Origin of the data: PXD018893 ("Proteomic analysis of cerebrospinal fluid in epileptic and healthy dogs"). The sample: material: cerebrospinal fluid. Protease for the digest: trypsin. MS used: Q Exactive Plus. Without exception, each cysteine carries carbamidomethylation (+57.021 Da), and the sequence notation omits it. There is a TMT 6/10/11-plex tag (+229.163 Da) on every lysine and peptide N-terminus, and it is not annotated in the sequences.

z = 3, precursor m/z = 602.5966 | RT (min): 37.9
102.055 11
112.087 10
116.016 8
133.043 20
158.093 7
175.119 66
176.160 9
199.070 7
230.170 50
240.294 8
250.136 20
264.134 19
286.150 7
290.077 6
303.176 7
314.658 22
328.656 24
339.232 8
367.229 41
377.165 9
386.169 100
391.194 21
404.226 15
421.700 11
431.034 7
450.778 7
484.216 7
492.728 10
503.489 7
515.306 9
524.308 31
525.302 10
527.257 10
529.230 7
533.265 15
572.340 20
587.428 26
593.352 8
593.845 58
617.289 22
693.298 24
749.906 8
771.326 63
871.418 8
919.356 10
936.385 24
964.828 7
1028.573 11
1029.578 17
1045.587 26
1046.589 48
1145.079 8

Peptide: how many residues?
The peptide has 12 residues.

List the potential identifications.
HCEDVNECETQR, 99%

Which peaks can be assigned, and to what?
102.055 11 Imm-E
112.087 10 Imm-R-NH3
116.016 8 none
133.043 20 Imm-C(cam)
158.093 7 y1-NH3
175.119 66 y1
176.160 9 none
199.070 7 none
230.170 50 cleaved tag
240.294 8 none
250.136 20 none
264.134 19 b2^2+
286.150 7 y2-NH3
290.077 6 none
303.176 7 y2
314.658 22 none
328.656 24 b3^2+
339.232 8 a1
367.229 41 b1
377.165 9 b4-H2O^2+
386.169 100 b4^2+
391.194 21 none
404.226 15 y3
421.700 11 none
431.034 7 none
450.778 7 none
484.216 7 b6-NH3^2+
492.728 10 b6^2+
503.489 7 none
515.306 9 none
524.308 31 none
525.302 10 none
527.257 10 b2
529.230 7 none
533.265 15 y4
572.340 20 none
587.428 26 none
593.352 8 none
593.845 58 none
617.289 22 none
693.298 24 y5
749.906 8 none
771.326 63 b4
871.418 8 none
919.356 10 y7-NH3
936.385 24 y7
964.828 7 none
1028.573 11 none
1029.578 17 none
1045.587 26 none
1046.589 48 none
1145.079 8 none

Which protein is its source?
Fibulin-2 (FBLN2, A0A8I3PEZ3), residues 1037 to 1048; the same sequence is also encoded elsewhere (other genes: 11).

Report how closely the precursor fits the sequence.
From the calculated m/z, 602.5963, an error of +0.5 ppm follows.

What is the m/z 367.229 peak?
The signal at m/z 367.229 corresponds to b1, namely the first residue (H), charge 1+.

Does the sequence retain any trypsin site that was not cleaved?
It has none.